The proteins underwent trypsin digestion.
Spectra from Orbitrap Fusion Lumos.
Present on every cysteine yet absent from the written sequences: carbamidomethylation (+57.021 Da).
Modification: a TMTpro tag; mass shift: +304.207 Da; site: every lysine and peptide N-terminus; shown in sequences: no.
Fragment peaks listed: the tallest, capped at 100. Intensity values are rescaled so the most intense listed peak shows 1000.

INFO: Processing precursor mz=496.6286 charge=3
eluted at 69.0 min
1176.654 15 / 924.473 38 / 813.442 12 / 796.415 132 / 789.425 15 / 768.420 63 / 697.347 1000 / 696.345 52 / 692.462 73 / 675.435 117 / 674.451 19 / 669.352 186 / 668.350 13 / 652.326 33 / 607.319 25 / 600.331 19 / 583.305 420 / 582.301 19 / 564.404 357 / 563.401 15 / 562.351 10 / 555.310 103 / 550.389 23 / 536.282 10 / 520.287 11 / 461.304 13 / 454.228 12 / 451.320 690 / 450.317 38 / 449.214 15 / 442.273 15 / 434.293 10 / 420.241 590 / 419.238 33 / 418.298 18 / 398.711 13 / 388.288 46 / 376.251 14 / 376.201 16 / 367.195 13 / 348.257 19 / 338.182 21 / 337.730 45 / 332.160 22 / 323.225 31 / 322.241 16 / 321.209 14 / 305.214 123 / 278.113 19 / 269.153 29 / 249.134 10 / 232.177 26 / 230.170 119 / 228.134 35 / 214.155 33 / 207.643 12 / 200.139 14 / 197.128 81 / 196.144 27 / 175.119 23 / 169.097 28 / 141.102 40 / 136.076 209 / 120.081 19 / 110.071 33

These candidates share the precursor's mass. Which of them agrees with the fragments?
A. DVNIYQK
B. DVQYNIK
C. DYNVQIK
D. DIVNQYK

C
Number of matched b and y ions: 2 for A, 4 for B, 8 for C and 2 for D.

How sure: near certain
Interpreted peaks: 136.08 Y immonium, 200.14 internal VQ-CO, 228.13 internal VQ, 278.11 internal YN, 305.21 cleaved tag, 420.24 b1, 434.29 y1-NH3, 451.32 y1, 555.31 a2, 564.40 y2, 583.31 b2, 669.35 a3, 674.45 y3-H2O, 675.44 y3-NH3, 692.46 y3, 697.35 b3, 768.42 a4, 796.42 b4, 924.47 b5